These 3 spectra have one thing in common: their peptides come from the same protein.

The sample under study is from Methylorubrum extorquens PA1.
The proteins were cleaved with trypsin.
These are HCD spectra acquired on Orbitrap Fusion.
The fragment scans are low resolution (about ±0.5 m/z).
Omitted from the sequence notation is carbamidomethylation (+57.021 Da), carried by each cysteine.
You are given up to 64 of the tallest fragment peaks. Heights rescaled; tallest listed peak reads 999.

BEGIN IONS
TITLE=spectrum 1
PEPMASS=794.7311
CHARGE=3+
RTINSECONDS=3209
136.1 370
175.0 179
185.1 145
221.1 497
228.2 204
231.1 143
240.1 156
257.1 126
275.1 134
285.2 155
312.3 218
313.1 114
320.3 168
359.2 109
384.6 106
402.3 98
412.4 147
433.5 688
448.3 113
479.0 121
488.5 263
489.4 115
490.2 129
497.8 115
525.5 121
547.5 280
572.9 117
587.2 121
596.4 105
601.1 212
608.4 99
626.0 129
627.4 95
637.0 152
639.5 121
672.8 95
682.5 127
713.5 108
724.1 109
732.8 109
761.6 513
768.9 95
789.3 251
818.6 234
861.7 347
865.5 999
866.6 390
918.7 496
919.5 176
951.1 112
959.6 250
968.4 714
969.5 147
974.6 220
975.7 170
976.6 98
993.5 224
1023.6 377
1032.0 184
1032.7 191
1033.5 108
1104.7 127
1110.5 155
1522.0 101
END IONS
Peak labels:
y1 175.0
y2 312.3
y4 525.5
y5 639.5
y7 865.5
y7 2+ 433.5
y8 993.5
y10 2+ 626.0
y12 2+ 732.8
y13 1522.0
y13 2+ 761.6
y17 2+ 968.4
y18 2+ 1032.0
y20 2+ 1110.5
b2 221.1
b3 320.3
b4 448.3
b5 547.5
y15 2+ or b8 861.7
b9 or y16 2+ 918.7
b20 2+ or y9-NH3 1104.7
imm Y 136.1
y7 isotope 866.6
Interpretation: YGVQVNSLGLTEQQPENNVHR (prob. 0.99)

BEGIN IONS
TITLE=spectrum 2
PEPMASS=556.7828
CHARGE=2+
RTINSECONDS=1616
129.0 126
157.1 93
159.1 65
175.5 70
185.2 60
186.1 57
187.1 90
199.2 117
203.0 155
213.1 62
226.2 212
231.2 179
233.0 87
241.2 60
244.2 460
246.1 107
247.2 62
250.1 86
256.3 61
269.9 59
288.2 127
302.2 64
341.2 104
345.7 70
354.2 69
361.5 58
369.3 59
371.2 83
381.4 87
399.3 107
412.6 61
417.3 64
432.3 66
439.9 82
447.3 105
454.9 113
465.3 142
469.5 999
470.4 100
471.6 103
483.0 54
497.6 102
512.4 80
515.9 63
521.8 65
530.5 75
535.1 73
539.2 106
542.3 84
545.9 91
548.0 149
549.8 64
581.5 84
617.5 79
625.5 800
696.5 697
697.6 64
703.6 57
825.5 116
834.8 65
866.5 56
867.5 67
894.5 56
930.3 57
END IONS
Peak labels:
y2 244.2
y5 469.5
y7 625.5
y8 696.5
y9 825.5
b2 187.1
b3 288.2
b4 417.3
y2-H2O 226.2
y4-H2O 354.2
b4-H2O 399.3
a2 159.1
prec-H2O 2+ 548.0
y5 isotope 470.4
y8 isotope 697.6
Interpretation: ADTEAGVPGAPK (prob. 0.99)

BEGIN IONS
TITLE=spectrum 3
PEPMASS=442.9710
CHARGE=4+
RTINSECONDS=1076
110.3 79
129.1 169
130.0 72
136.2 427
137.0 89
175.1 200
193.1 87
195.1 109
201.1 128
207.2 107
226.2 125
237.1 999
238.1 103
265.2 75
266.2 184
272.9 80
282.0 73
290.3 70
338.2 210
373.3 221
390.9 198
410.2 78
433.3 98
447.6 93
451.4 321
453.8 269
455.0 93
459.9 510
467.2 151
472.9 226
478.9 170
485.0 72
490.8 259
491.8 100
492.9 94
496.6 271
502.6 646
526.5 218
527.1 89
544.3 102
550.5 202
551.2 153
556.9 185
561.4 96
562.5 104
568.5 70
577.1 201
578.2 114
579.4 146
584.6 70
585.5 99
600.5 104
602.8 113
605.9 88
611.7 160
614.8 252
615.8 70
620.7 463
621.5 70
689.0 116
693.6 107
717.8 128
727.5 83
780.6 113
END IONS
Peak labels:
y1 175.1
y2 338.2
y3 451.4
y4 579.4
y4 2+ 290.3
y5 693.6
y6 780.6
y8 2+ 490.8
y9 2+ 526.5
y10 2+ 577.1
y11 2+ 620.7
y12 2+ 689.0
y12 3+ 459.9
y14 3+ 502.6
b2 265.2
y3-H2O 433.3
y4-H2O 561.4
a2 237.1
imm H 110.3
imm Y 136.2
Interpretation: TYAGHSTAAESNKLYR (prob. 0.99)

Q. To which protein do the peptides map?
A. Protein meaA (KEC54_01200, A0AAX3WFR7).

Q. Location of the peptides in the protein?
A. TYAGHSTAAESNKLYR (20-35), YGVQVNSLGLTEQQPENNVHR (264-284), ADTEAGVPGAPK (668-679).

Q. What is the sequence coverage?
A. The coverage comes to 49 of 688 residues, or 7%.